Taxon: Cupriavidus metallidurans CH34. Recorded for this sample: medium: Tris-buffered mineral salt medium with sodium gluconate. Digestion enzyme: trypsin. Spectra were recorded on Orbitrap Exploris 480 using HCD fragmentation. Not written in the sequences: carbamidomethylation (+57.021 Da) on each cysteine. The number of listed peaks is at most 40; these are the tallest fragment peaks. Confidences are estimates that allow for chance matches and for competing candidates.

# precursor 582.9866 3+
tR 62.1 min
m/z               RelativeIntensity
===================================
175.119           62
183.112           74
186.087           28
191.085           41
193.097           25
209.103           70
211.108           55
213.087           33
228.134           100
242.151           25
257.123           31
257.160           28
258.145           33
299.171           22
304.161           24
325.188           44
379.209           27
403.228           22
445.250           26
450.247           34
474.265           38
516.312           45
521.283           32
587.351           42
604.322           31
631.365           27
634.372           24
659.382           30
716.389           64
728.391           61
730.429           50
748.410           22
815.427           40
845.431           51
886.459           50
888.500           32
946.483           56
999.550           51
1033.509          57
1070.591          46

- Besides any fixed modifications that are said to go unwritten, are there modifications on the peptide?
  No, there is none to report.

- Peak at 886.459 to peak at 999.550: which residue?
  Difference 113.091, in line with leucine or isoleucine (L/I) (residue mass 113.084).

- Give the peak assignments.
  b2-17	211.108
b2	228.134
int AAV	242.151
int NAA	257.123
y2-18	257.160
y2-17	258.145
b3	299.171
int AVAH	379.209
y3	403.228
y4	516.312
y11(2+)	604.322
y14-17(2+)	716.389
y6	728.391
b8	748.410
y7	815.427
y8	886.459
y9	999.550
y10	1070.591

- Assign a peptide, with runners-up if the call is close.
  LNAAVAHAIASPDLQQK (99%)

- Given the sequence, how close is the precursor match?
  Theoretical m/z = 582.9881, thus error = -2.6 ppm.

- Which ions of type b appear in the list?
  b2, b3 and b8.